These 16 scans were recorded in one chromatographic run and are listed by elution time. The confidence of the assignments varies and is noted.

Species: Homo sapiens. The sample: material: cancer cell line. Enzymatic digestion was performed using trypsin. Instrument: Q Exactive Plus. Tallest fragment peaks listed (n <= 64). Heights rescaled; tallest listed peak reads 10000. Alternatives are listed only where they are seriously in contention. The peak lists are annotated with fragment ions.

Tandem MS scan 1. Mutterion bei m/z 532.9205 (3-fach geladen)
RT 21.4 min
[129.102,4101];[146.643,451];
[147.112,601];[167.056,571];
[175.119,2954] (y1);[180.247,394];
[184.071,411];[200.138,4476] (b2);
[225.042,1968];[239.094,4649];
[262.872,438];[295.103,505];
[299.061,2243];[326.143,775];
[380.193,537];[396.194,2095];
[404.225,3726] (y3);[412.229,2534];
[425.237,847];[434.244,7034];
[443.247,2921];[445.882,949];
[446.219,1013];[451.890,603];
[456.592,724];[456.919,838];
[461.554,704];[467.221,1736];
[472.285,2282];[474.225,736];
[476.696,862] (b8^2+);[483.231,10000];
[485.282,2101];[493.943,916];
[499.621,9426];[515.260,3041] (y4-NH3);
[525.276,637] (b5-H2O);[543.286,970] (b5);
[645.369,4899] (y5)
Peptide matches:
1. KASQQS[+79.9663]NQIQTQR - more likely than not
2. KAS[+79.9663]QQSNQIQTQR - less likely
From protein: CTD small phosphatase-like protein 2 (CTDSPL2, Q05D32)
Organism: Homo sapiens

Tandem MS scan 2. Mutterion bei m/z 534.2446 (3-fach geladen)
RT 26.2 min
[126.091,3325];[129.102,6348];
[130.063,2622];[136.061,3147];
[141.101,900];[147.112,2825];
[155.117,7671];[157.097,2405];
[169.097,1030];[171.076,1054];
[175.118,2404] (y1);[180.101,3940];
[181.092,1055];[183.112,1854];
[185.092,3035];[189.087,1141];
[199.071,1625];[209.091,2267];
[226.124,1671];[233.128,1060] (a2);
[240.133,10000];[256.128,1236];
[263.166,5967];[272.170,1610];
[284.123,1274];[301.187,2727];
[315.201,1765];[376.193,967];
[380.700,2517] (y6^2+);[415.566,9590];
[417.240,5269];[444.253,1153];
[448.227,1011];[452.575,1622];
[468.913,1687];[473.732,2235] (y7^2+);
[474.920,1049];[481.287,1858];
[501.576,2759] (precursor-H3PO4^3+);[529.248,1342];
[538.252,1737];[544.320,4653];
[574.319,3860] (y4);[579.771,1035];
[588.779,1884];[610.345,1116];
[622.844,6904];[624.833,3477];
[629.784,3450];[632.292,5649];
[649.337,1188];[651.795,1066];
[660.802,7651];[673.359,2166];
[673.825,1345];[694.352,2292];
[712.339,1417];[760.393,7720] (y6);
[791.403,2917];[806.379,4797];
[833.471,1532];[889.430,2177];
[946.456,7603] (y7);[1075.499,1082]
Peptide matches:
1. M[+15.9949]IT[+79.9663]RGWEGWGRR - about even

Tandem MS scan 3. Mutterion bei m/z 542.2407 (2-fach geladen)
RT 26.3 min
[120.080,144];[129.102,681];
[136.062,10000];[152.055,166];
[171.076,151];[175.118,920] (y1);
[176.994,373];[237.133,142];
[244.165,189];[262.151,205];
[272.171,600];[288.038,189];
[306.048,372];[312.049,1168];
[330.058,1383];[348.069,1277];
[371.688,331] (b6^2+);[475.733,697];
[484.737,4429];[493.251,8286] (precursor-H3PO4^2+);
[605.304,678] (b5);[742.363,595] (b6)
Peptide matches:
1. KPVT[+79.9663]VHS[+79.9663]R - highly likely
Modified residues: phosphorylation on T4 and phosphorylation on S7
Formula: C40H72N14O17P2
From protein: Large ribosomal subunit protein eL19 (RPL19, P84098)
Organism: Homo sapiens

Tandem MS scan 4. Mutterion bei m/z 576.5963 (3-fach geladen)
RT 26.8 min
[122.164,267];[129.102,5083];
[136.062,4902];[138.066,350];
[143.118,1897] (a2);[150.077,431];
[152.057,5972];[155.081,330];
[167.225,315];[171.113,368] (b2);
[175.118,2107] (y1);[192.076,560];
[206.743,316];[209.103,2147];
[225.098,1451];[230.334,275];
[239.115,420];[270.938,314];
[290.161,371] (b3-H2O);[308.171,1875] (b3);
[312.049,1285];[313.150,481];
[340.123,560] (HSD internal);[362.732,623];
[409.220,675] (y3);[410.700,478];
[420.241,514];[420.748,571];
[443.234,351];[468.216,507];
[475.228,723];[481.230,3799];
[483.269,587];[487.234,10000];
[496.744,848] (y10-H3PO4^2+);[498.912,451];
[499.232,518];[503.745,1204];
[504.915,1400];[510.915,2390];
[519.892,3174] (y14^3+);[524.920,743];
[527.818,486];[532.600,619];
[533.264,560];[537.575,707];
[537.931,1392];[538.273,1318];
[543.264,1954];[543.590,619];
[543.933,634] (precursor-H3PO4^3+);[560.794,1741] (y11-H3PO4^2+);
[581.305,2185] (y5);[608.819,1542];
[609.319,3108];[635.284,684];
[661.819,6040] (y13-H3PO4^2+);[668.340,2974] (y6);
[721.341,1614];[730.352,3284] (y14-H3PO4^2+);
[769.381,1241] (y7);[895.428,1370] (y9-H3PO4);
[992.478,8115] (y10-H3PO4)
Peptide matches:
1. VAHSDKPGS[+79.9663]TSTASFR - highly likely
Modified residues: phosphorylation on S9
Formula: C69H111N22O28P
From protein: Vesicle-associated membrane protein-associated protein A (VAPA, Q9P0L0)
Organism: Homo sapiens

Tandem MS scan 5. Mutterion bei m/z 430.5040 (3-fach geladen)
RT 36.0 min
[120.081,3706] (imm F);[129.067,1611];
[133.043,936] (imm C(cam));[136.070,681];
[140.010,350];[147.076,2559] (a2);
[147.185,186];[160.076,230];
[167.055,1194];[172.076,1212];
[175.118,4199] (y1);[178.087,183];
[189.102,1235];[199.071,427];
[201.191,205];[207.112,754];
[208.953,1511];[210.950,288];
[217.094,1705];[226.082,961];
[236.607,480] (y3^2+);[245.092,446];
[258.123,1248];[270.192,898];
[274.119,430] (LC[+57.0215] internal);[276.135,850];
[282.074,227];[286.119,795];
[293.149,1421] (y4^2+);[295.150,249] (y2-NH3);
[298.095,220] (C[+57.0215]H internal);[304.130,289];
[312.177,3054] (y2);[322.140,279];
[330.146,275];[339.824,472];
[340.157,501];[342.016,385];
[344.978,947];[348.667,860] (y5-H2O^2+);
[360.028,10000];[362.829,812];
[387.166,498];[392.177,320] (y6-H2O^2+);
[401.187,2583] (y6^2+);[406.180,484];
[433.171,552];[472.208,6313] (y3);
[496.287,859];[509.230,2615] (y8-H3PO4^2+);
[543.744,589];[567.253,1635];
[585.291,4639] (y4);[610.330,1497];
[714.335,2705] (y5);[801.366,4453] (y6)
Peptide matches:
1. SSS[+79.9663]FSELC[+57.0215]HR - highly likely
2. SS[+79.9663]SFSELC[+57.0215]HR - less likely
Modified residues: phosphorylation on S3 and carbamidomethylation on C8
Formula: C49H77N16O21PS
From protein: EEIG family member 2 (EEIG2, Q5T8I3)
Organism: Homo sapiens

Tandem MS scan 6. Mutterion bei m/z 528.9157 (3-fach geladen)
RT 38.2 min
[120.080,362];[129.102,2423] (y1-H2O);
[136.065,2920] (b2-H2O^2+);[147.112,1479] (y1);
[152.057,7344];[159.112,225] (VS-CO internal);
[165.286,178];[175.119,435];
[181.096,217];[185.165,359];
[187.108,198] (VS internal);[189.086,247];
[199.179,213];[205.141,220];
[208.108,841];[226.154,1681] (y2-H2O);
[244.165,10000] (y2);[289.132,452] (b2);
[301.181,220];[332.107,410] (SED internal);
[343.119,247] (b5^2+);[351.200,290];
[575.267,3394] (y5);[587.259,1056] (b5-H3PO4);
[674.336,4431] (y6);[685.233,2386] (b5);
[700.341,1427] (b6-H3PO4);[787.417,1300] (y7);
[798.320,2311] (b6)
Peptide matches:
1. KC[+57.0215]S[+79.9663]TQLLVSEDPK - more likely than not
2. KC[+57.0215]ST[+79.9663]QLLVSEDPK - less likely
From protein: Consortin (CNST, Q6PJW8)
Organism: Homo sapiens

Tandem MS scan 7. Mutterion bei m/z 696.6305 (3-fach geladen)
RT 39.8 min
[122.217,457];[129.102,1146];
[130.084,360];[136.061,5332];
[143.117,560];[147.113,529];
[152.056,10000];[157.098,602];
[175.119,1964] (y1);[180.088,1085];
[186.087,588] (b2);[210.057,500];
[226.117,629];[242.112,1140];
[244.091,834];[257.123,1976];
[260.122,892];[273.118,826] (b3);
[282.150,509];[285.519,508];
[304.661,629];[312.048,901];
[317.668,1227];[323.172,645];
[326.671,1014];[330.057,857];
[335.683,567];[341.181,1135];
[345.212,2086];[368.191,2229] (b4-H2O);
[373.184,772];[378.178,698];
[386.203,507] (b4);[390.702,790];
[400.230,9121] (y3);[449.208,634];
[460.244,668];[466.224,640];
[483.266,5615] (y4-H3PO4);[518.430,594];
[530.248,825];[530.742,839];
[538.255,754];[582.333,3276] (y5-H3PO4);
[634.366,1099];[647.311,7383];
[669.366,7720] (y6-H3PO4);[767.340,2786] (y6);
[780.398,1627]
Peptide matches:
1. QGSITS[+79.9663]PQANEQSVT[+79.9663]PQR - more likely than not
2. QGSIT[+79.9663]SPQANEQSVT[+79.9663]PQR - less likely
From protein: Serine/arginine repetitive matrix protein 2 (SRRM2, Q9UQ35)
Organism: Homo sapiens

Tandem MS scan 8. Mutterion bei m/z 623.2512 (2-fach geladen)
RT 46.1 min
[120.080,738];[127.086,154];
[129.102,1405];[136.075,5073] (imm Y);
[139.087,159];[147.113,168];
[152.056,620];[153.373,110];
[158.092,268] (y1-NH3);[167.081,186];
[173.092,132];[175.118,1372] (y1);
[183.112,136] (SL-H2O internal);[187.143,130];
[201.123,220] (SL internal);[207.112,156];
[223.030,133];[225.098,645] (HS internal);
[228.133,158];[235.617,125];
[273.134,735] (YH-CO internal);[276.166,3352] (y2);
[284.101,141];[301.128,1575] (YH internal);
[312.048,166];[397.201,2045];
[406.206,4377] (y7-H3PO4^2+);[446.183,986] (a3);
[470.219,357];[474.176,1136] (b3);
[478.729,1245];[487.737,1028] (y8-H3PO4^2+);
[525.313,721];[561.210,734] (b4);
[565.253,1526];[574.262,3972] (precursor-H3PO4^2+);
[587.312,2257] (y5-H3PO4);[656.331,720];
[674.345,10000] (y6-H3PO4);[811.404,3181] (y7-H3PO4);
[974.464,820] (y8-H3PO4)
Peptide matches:
1. [+42.0106]-MYHSLS[+79.9663]ETR - highly likely
Modified residues: acetylation on the N-terminus and phosphorylation on S6
Formula: C49H77N14O20PS
From protein: TBC1 domain family member 5 (TBC1D5, Q92609)
Organism: Homo sapiens

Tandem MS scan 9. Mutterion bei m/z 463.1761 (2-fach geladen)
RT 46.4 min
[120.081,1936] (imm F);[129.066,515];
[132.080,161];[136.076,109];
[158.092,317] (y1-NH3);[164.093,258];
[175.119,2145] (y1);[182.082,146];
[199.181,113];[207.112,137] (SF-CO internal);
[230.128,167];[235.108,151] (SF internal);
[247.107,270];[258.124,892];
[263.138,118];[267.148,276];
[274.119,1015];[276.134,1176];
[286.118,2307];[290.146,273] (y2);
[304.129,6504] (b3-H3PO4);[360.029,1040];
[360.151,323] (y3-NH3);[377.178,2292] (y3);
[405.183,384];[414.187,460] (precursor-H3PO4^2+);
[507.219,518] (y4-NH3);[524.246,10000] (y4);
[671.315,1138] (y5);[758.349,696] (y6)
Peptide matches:
1. S[+79.9663]SFFSDR - highly likely
2. SS[+79.9663]FFSDR - less likely
Modified residues: phosphorylation on S1
Formula: C37H53N10O16P
From protein: ATP-dependent RNA helicase DDX3X (DDX3X, O00571)
Organism: Homo sapiens

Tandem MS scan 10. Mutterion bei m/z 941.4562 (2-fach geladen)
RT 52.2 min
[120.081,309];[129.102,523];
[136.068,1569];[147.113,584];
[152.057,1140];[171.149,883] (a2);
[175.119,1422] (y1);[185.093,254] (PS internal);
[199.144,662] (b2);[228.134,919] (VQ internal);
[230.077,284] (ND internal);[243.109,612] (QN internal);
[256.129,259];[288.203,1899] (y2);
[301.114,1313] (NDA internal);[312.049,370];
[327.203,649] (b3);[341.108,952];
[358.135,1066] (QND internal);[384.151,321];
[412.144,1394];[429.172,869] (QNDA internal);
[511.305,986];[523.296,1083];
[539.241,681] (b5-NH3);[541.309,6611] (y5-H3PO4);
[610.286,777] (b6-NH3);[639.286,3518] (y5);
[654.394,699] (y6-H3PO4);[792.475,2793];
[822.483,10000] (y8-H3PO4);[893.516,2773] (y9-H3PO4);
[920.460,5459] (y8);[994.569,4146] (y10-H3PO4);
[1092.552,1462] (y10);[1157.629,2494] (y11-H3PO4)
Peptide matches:
1. VVQNDAYTAPALPSS[+79.9663]IR - more likely than not
2. VVQNDAYTAPALPS[+79.9663]SIR - less likely
From protein: Polymerase delta-interacting protein 3 (POLDIP3, Q9BY77)
Organism: Homo sapiens

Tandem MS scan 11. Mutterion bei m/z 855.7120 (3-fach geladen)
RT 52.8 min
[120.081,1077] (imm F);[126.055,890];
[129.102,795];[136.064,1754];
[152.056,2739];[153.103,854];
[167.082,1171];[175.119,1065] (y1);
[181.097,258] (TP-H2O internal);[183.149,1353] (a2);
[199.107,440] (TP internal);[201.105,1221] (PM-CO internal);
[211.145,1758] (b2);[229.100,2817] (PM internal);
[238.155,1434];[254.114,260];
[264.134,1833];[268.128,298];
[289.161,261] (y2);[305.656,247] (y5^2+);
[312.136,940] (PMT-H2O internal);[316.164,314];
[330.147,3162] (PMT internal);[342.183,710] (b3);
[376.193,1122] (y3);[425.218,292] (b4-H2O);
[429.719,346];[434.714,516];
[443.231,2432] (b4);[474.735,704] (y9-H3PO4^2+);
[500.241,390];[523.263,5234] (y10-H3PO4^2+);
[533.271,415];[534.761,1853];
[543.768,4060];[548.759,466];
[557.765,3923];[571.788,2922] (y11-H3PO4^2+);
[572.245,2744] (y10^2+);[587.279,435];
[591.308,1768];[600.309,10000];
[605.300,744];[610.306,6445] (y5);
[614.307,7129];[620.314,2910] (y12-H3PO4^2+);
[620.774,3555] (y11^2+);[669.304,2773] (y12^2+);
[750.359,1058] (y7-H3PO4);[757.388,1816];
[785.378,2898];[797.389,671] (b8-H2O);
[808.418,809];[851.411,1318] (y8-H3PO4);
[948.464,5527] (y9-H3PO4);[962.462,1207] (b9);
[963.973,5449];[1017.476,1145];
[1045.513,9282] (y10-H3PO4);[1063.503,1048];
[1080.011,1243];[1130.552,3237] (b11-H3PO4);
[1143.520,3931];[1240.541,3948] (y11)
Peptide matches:
1. IPMTPTSSFVS[+79.9663]PPPPTAS[+79.9663]PHSNR - highly likely
2. IPMTPTSSFVS[+79.9663]PPPPT[+79.9663]ASPHSNR - less likely
Modified residues: phosphorylation on S11 and phosphorylation on S18
Formula: C106H167N29O39P2S
From protein: Interferon regulatory factor 2-binding protein 2 (IRF2BP2, Q7Z5L9)
Organism: Homo sapiens

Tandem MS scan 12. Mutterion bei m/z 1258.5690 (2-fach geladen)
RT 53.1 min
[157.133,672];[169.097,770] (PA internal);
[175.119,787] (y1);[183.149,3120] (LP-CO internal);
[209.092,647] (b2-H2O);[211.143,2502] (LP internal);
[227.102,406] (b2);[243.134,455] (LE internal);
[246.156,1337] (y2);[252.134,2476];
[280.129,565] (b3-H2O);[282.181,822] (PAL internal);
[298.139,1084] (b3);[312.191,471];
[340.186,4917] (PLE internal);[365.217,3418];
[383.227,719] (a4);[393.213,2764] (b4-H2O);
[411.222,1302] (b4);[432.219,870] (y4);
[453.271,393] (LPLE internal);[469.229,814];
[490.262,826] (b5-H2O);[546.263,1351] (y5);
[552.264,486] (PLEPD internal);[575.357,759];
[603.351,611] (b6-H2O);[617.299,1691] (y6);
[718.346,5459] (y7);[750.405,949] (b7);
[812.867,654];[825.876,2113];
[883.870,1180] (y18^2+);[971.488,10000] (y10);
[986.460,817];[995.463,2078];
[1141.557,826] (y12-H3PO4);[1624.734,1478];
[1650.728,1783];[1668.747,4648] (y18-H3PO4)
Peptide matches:
1. EPALPLEPDSGGNTS[+79.9663]PGVTANGEAR - highly likely
2. EPALPLEPDSGGNT[+79.9663]SPGVTANGEAR - less likely
Modified residues: phosphorylation on S15
Formula: C101H163N30O43P
From protein: Rho guanine nucleotide exchange factor 2 (ARHGEF2, Q92974)
Organism: Homo sapiens

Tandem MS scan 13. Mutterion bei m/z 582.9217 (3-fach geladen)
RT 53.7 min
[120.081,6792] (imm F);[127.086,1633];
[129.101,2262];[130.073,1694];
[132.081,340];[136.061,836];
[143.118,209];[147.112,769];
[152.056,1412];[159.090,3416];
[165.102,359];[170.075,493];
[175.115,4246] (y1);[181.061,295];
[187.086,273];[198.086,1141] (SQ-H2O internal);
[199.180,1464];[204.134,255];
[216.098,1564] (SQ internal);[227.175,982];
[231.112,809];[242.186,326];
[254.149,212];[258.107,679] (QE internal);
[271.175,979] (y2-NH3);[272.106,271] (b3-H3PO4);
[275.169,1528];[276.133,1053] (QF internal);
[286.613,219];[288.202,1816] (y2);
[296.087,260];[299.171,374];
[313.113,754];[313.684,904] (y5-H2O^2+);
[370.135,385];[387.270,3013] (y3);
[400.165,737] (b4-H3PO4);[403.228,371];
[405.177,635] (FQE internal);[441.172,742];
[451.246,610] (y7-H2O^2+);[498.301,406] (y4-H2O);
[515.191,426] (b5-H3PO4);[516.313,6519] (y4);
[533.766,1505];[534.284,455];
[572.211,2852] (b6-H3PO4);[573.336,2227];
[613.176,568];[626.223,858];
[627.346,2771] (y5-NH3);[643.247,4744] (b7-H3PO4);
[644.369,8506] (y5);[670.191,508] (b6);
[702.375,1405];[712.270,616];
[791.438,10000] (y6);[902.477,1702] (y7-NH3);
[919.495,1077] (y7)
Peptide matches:
1. AMS[+79.9663]QDGASQFQEVIR - almost certain
Modified residues: phosphorylation on S3
Formula: C69H112N21O28PS
From protein: UTP--glucose-1-phosphate uridylyltransferase (UGP2, Q16851)
Organism: Homo sapiens
Looks chimeric with: ILIKLSSTWEGIQAGK (3+), giving 147.112 -> y1, 204.134 -> y2, 227.175 -> b2, 275.169 -> y3, 403.228 -> y4, 573.336 -> y6, 702.375 -> y7

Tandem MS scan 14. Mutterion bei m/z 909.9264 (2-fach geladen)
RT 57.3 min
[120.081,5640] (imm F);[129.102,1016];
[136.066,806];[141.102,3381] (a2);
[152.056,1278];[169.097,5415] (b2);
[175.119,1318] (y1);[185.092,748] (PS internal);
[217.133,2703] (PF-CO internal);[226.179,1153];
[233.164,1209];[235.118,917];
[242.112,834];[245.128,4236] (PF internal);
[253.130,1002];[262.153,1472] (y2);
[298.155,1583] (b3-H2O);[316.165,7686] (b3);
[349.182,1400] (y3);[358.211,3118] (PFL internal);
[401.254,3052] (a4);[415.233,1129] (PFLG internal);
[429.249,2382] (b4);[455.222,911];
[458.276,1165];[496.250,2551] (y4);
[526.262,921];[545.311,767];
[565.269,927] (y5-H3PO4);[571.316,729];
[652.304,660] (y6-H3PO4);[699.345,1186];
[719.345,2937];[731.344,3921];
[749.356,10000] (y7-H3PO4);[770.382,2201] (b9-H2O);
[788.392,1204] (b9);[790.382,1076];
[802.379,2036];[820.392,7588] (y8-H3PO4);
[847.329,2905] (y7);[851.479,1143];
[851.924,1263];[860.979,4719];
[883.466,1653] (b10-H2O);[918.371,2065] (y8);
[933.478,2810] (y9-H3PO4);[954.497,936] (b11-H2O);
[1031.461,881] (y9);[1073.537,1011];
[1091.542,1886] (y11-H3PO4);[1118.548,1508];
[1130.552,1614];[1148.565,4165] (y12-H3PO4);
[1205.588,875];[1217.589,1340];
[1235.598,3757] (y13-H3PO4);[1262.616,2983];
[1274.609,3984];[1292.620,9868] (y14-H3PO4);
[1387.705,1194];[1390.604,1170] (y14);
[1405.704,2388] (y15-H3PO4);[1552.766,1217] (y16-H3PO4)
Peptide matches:
1. APFLGSGGTIAPSS[+79.9663]FSSR - more likely than not
2. APFLGSGGTIAPS[+79.9663]SFSSR - less likely
From protein: Serine/threonine-protein kinase Nek1 (NEK1, Q96PY6)
Organism: Homo sapiens

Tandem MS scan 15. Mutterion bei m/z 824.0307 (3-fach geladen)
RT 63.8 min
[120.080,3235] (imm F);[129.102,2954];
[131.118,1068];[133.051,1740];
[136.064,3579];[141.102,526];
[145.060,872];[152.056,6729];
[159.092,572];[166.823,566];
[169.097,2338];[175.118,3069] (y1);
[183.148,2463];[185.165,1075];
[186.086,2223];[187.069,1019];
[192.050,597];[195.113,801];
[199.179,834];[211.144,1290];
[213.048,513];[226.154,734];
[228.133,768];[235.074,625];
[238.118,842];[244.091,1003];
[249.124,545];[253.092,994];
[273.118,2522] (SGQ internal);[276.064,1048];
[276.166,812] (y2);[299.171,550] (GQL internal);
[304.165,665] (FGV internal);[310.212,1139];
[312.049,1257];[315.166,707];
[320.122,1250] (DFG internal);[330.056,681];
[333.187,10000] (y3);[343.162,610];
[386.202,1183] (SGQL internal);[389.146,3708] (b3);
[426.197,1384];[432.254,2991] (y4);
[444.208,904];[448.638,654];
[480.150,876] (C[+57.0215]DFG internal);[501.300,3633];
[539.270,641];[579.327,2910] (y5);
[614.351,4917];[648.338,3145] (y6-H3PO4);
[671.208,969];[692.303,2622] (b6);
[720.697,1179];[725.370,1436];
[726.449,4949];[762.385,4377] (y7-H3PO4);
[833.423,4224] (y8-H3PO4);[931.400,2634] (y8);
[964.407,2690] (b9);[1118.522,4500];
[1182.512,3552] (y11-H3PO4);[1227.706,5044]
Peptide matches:
1. LC[+57.0215]DFGVSGQLIDSM[+15.9949]ANS[+79.9663]FVGTR - almost certain
Modified residues: carbamidomethylation on C2, oxidation on M14 and phosphorylation on S17
Formula: C101H161N28O38PS2

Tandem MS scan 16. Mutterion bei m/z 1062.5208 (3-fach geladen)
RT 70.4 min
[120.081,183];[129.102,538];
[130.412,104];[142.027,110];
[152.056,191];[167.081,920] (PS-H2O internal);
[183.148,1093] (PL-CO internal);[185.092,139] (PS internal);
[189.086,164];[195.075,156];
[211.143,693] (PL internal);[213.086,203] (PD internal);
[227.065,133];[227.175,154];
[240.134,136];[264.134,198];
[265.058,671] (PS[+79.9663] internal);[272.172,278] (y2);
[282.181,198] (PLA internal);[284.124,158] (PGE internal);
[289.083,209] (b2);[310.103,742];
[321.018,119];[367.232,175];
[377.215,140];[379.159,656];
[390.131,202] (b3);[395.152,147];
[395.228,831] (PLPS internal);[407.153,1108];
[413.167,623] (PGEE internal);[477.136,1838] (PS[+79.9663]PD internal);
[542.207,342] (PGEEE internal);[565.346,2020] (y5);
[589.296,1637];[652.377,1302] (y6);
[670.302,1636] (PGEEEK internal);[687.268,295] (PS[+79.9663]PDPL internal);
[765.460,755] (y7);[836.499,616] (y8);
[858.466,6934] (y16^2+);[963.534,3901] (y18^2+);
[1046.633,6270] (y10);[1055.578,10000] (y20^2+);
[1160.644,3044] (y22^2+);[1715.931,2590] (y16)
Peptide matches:
1. [+42.0106]-MDTPS[+79.9663]PDPLPSPLPGEEEKPLALSPPVPR - highly likely
Modified residues: acetylation on the N-terminus and phosphorylation on S5
Formula: C139H222N33O48PS
From protein: Zinc finger protein 524 (ZNF524, Q96C55)
Organism: Homo sapiens